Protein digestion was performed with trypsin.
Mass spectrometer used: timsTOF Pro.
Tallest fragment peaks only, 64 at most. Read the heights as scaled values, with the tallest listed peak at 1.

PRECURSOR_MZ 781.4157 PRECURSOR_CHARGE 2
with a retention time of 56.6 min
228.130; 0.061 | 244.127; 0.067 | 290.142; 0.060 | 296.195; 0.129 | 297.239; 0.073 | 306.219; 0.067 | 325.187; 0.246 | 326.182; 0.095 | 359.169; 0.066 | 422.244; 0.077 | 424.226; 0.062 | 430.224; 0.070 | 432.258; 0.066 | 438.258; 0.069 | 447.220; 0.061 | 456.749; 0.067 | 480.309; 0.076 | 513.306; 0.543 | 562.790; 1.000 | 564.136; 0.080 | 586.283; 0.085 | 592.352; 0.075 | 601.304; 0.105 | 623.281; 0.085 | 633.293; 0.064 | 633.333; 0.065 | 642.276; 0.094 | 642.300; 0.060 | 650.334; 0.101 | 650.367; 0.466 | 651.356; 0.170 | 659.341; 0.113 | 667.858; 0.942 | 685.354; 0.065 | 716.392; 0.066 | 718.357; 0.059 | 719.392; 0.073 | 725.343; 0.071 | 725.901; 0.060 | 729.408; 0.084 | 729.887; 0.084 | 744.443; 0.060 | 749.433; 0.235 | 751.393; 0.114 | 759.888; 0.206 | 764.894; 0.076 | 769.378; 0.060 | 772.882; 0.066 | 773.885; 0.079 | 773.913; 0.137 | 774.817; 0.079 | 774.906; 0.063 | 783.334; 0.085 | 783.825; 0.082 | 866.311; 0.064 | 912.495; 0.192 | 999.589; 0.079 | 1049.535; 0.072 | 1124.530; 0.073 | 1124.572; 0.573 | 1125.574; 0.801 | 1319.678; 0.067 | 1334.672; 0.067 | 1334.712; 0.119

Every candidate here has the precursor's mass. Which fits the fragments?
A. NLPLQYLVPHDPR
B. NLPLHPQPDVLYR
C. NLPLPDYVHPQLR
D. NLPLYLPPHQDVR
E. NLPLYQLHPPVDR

Answer: C
Ion matches (b and y): 6 for A, 6 for B, 11 for C, 7 for D and 7 for E.

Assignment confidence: confident
Ions assigned:
ion	m/z
y(4)	513.31
y(5)	650.37
y(6)	749.43
y(7)	912.50
y(7)++	456.75
y(9)	1124.57
y(9)++	562.79
y(11)	1334.71
y(11)++	667.86
b(2)	228.13
b(3)	325.19
b(6)	650.33
b(9)	1049.54
y(5)-NH3	633.33
y(11)-NH3++	659.34
b(12)-H2O++	685.35
internal-PLPDY	586.28
y(9) 13C	1125.57